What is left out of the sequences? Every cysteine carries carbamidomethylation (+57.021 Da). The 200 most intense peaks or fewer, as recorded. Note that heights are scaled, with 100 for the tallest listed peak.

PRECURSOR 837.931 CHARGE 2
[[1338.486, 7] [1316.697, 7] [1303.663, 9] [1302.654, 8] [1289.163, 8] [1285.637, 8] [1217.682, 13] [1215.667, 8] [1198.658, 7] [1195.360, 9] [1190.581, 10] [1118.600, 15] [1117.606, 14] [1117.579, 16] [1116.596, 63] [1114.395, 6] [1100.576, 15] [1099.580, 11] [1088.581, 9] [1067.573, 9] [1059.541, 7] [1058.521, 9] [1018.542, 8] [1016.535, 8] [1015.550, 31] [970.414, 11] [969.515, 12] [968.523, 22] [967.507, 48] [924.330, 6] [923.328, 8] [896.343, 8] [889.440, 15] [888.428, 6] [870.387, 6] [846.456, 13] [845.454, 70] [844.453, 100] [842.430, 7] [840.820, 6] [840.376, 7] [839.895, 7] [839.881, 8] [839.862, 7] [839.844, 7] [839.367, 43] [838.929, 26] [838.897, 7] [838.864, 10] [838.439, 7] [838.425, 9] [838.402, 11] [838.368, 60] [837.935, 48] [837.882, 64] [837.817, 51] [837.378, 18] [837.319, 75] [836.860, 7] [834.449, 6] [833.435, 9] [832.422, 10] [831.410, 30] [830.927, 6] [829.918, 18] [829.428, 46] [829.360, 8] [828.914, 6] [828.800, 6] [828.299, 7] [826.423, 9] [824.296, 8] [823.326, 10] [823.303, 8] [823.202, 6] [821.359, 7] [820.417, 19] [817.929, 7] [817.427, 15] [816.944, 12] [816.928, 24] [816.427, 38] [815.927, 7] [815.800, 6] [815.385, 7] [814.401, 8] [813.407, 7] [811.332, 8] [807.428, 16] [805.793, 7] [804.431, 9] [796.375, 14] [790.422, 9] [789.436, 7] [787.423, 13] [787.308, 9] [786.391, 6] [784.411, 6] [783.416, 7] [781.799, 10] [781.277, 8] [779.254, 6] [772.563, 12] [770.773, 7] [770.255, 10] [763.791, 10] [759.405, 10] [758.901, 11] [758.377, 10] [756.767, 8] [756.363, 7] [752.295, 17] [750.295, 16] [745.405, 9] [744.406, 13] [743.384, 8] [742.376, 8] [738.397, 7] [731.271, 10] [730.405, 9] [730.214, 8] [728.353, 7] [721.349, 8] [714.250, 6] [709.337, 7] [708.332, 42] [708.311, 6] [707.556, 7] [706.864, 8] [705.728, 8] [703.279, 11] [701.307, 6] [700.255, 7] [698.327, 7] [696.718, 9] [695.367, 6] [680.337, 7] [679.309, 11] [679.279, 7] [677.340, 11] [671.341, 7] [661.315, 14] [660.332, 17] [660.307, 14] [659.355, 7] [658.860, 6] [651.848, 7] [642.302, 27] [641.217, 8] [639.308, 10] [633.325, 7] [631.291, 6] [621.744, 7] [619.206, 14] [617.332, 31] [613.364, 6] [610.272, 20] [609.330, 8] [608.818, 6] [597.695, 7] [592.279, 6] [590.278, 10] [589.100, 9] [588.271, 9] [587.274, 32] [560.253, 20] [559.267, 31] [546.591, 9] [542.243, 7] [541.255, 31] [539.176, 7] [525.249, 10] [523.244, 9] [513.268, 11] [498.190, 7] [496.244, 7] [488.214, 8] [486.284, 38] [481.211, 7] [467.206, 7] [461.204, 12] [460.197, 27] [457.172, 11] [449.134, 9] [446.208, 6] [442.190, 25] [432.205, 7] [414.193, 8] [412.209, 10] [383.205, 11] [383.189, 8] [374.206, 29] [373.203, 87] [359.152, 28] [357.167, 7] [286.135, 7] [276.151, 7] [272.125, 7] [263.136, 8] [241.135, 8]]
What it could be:
  SAAETVTK[Carbamyl]GGIMLPEK [very likely, 90%]
Theoretical neutral mass: 1673.8658 Da; Explained intensity: 35%; Bonds covered: 12 of 15; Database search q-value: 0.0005; Precursor neutral mass: 1673.847 Da; Order not shown by the fragments: S1-A2, A3-E4, E15-K16
Fragment assignments: {"276.151": "y2", "359.152": "b4", "373.203": "y3", "374.206": "y3 iso1", "432.205": "a5", "442.190": "b5-H2O", "460.197": "b5", "461.204": "b5 iso1", "486.284": "y4", "541.255": "b6-H2O", "559.267": "b6", "617.332": "y5", "642.302": "b7-H2O", "658.860": "y12++", "659.355": "y12++ iso1", "660.307": "b7", "730.405": "y6", "756.363": "b15-NH3++", "758.901": "y14++", "759.405": "y14++ iso1", "787.423": "y7", "813.407": "b8-H2O", "814.401": "b8-NH3", "828.914": "p-H2O++", "829.428": "p-NH3++", "831.410": "b8", "837.935": "p++", "844.453": "y8", "845.454": "y8 iso1", "846.456": "y8 iso2", "888.428": "b9", "1015.550": "y9", "1058.521": "b11", "1099.580": "y10-NH3", "1116.596": "y10", "1117.606": "y10 iso1", "1118.600": "y10 iso2", "1198.658": "y11-NH3", "1215.667": "y11", "1285.637": "b13-NH3", "1302.654": "b13", "1303.663": "b13 iso1", "1316.697": "y12"}

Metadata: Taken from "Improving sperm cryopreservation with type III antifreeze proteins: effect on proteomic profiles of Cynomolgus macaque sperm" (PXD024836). The sample: organism: Macaca fascicularis; material: sperm. Protein cleavage by trypsin. MS/MS acquired on timsTOF Pro.